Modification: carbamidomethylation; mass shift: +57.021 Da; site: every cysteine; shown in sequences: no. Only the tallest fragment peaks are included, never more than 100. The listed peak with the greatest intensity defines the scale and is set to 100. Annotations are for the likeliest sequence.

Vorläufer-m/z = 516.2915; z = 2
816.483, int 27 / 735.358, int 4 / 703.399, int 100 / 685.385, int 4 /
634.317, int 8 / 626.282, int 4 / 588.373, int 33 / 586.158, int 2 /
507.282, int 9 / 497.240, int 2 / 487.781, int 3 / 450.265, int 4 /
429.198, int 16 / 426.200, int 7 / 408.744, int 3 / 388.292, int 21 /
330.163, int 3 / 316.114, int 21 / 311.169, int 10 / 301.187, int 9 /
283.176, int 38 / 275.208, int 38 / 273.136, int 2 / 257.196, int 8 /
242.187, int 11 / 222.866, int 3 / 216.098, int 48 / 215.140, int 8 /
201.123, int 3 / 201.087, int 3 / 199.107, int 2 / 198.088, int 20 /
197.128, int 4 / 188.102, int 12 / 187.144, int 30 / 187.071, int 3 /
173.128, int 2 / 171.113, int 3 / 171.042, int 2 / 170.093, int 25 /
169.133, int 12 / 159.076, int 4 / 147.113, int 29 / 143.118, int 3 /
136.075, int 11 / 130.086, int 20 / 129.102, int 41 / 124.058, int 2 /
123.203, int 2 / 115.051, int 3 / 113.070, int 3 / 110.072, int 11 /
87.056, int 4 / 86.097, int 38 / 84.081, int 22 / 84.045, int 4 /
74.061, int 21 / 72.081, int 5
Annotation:
| m/z | ion |
|---|---|
| 74.061 | imm T |
| 84.045 | imm E-H2O |
| 84.081 | imm K-NH3 |
| 86.097 | imm L/I |
| 87.056 | a(2) |
| 115.051 | b(2) |
| 129.102 | y(1)-H2O |
| 130.086 | y(1)-NH3 |
| 147.113 | y(1) |
| 159.076 | GT internal |
| 187.071 | DA internal |
| 187.144 | TL-CO internal |
| 188.102 | a(3) |
| 197.128 | TL-H2O internal |
| 198.088 | b(3)-H2O |
| 201.087 | AE internal |
| 215.140 | TL internal |
| 216.098 | b(3) |
| 242.187 | IK internal |
| 257.196 | y(2)-H2O |
| 275.208 | y(2) |
| 311.169 | b(4)-H2O |
| 316.114 | DAE internal |
| 388.292 | y(3) |
| 408.744 | y(7)^2 |
| 426.200 | b(5)-H2O |
| 429.198 | LDAE internal |
| 450.265 | y(8)-H2O^2 |
| 487.781 | y(9)^2 |
| 497.240 | b(6)-H2O |
| 507.282 | precursor-H2O^2 |
| 588.373 | y(5) |
| 626.282 | b(7)-H2O |
| 685.385 | y(6)-H2O |
| 703.399 | y(6) |
| 816.483 | y(7) |
Candidate: GGTLDAEIKK
P(correct): 99%
Modified residues: none
Elemental formula: C44H78N12O16
Monoisotopic mass: 1030.5659 Da
Mass error: +2.5 ppm
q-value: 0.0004
Species: Verticillium dahliae
Precursor neutral mass: 1030.568 Da
Order taken from the database: A6-E7

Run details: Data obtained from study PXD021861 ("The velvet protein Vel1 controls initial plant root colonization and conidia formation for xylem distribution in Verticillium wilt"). The sample comes from Verticillium dahliae JR2. The sample: strain: JR2; material: mycelium; medium: potato dextrose medium; time: 72 h growth; extract: GFP-Trap affinity pull-down. The peptides come from proteins digested with trypsin. Instrument | Q Exactive HF. Where isotope peaks gave a fragment's charge, it was converted to its singly charged m/z.